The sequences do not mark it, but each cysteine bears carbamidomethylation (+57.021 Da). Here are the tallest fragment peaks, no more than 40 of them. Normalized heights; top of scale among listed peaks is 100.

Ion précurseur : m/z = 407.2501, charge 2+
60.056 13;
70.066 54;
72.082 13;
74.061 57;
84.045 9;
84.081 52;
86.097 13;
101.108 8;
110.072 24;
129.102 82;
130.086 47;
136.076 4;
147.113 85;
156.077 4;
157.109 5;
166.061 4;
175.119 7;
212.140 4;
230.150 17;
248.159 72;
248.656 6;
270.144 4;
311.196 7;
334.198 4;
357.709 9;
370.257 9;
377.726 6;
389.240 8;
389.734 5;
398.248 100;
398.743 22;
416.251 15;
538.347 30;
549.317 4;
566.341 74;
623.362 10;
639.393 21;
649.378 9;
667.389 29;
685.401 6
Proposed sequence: RGALPATK [fairly high]
Calculated monoisotopic mass: 812.4868 Da; Precursor mass error: -1.5 ppm; Matched intensity: 83%; Bond coverage: 3 of 7; Observed mass: 812.486 Da; Order not fixed by the main ion series: R1-L4, P5-A6
What each peak is: y1 +K = 147.113 | y2 +T = 248.159 | y4 +PA = 416.251 | b4 = 398.248 | b6 +PA = 566.341 | b7 +T = 667.389 | b7++ = 334.198 | y1-H2O = 129.102 | y1-NH3 = 130.086 | y2-H2O = 230.150 | b6-NH3 = 549.317 | b7-H2O = 649.378 | a4 = 370.257 | a6 = 538.347 | a7 = 639.393 | PAT internal = 270.144 | Imm-P = 70.066 | Imm-T = 74.061 | Imm-K-NH3 = 84.081 | Imm-L/I = 86.097 | Imm-K = 101.108

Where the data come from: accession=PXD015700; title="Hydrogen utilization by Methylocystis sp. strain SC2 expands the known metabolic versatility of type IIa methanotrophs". The sample is from Methylocystis hydrogenophila. Conditions of this sample: strain: SC2; material: cells. The proteins underwent trypsin digestion. The peptides were measured on Q Exactive.